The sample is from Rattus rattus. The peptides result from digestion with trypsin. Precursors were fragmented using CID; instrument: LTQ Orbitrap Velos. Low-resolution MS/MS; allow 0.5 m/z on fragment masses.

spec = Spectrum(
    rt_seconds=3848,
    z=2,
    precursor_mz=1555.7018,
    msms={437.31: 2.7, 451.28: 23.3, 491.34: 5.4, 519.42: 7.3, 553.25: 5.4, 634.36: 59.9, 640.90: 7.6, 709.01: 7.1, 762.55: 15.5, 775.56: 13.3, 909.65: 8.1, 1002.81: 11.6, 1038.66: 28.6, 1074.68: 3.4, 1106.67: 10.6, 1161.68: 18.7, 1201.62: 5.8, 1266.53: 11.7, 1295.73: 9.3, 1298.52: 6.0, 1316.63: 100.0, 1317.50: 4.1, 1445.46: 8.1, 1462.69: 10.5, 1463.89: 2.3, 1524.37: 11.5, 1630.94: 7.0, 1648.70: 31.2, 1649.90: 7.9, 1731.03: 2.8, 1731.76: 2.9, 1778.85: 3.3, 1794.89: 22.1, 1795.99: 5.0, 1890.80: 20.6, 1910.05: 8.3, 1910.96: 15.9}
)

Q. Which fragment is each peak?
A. [(451.28, "y(1)"), (491.34, "a(2)"), (519.42, "b(2)"), (634.36, "b(3)"), (762.55, "b(4)"), (909.65, "b(5)"), (1002.81, "y(5)"), (1038.66, "b(6)"), (1201.62, "b(7)"), (1298.52, "b(8)-H2O"), (1316.63, "b(8)"), (1317.50, "b(8) 13C"), (1462.69, "y(9)"), (1463.89, "y(9) 13C"), (1630.94, "b(11)-H2O"), (1648.70, "b(11)"), (1649.90, "b(11) 13C"), (1794.89, "y(12)"), (1795.99, "y(12) 13C"), (1910.05, "y(13)")]

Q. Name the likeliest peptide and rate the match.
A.
- [iTRAQ8plex]-TIDQFEYDGC[Carbamidomethyl]DNC[Carbamidomethyl]DAYLQM[Oxidation]K[iTRAQ8plex], secure

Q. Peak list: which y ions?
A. y1, y5, y9, y12 and y13.

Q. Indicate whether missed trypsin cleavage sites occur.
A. Missed cleavages: none.

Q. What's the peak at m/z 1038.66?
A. The annotation at m/z 1038.66 is b(6), which stands for the first 6 residues (TIDQFE), charge 1+.

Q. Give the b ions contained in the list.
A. b2, b3, b4, b5, b6, b7, b8 and b11.